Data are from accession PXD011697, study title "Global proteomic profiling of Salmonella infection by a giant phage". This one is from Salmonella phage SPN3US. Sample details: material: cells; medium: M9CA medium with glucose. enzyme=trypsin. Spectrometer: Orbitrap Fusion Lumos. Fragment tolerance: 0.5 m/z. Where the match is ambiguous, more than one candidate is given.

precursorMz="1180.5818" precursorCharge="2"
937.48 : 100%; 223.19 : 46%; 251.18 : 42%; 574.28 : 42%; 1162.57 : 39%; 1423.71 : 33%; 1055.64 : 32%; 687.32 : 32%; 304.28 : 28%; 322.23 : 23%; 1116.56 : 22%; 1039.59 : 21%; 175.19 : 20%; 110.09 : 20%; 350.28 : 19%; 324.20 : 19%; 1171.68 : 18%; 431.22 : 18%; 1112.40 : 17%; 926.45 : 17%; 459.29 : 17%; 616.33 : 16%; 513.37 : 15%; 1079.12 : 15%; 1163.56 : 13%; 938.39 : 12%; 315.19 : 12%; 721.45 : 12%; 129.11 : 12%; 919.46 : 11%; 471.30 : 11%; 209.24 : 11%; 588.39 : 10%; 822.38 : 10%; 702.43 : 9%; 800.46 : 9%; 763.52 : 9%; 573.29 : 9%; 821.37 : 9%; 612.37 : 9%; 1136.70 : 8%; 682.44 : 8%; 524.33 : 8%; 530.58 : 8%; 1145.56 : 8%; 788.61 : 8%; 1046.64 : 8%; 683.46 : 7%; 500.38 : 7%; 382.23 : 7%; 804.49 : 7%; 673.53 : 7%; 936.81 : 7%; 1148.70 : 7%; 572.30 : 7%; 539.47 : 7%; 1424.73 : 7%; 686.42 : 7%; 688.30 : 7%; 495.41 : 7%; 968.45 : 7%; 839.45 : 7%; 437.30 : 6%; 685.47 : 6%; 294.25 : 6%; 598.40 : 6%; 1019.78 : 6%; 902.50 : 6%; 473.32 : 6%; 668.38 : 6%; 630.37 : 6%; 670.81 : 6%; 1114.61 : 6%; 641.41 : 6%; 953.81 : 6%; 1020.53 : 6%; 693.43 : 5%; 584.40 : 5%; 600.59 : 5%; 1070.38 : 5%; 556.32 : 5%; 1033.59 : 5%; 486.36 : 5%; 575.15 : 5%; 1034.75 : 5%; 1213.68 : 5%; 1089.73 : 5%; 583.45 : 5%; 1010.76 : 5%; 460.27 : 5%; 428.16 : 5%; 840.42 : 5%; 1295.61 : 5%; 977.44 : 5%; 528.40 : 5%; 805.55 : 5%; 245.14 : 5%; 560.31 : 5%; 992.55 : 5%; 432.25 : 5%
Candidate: HIAHDFTDPLTWSHNRVEGK
Chance of being right: 0.99
Formula: C105H154N32O31
Calculated monoisotopic mass: 2359.1458 Da
Precursor mass error: +1.4 ppm
Bond coverage: 14 of 19
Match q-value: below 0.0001
Observed mass: 2359.149 Da
Order not fixed by the main ion series: H1-I2, P9-L10, T11-W12, V17-E18, G19-K20
Annotated peaks:
y(1)-18: 129.11
a(2): 223.19
b(2): 251.18
a(3): 294.25
b(3)-18: 304.28
y(3)-18: 315.19
b(3): 322.23
a(4): 431.22
y(4): 432.25
b(4): 459.29
b(4) 13C: 460.27
b(5)-18: 556.32
b(5): 574.28
b(5) 13C: 575.15
y(5): 588.39
y(6)-17: 685.47
a(6): 693.43
y(6): 702.43
b(6): 721.45
b(7)-18: 804.49
b(7)-18 13C: 805.55
b(7): 822.38
y(7): 839.45
b(8)-18: 919.46
y(8): 926.45
b(8): 937.48
b(8) 13C: 938.39
y(18)^2: 1055.64
b(18)^2: 1079.12
y(19)^2 or y(9): 1112.40
prec-18^2: 1171.68
y(10): 1213.68
y(12): 1423.71
y(12) 13C: 1424.73